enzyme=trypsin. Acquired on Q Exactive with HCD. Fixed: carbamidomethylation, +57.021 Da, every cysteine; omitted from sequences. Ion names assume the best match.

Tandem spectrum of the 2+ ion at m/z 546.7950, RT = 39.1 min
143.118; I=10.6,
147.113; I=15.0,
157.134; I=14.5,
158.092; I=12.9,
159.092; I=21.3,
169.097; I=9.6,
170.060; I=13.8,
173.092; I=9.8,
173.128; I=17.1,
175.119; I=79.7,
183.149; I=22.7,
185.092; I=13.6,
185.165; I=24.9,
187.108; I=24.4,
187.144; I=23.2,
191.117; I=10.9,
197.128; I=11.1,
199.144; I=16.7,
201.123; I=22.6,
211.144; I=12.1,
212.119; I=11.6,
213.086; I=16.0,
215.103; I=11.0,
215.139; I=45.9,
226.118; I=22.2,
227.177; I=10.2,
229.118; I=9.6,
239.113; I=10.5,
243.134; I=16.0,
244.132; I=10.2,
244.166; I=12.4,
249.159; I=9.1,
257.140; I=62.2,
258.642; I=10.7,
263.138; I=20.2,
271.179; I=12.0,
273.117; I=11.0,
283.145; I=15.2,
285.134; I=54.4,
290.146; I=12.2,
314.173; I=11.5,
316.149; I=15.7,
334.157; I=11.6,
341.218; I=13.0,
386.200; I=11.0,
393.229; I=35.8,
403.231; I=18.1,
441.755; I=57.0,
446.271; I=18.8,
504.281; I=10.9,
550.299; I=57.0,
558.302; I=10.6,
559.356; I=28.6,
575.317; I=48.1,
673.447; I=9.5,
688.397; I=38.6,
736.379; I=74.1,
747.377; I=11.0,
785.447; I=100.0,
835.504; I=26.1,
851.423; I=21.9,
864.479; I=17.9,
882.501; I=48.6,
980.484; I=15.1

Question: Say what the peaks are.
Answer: 175.119 y1, 736.379 y5, 550.299 y4, 201.123 a2, 159.092 immonium W, 403.231 y3, 864.479 y6, 158.092 y1-17, 290.146 y2, 386.200 y3-17, 273.117 y2-17, 229.118 b2

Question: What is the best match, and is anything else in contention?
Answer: IDKWFLDR
P(correct): 0.99

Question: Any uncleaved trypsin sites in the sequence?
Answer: Yes: after K3 (1 in all).

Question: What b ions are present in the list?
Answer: b2.

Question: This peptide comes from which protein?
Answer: Pyrimidine-specific carbamoyl phosphate synthase-aspartate carbamoyl transferase (MMYC01_201865, A0A175WE74), residues 886 to 893; it is shared, with other genes numbering 1.

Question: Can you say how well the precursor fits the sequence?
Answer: The error is -0.9 ppm, given a calculated m/z of 546.7955.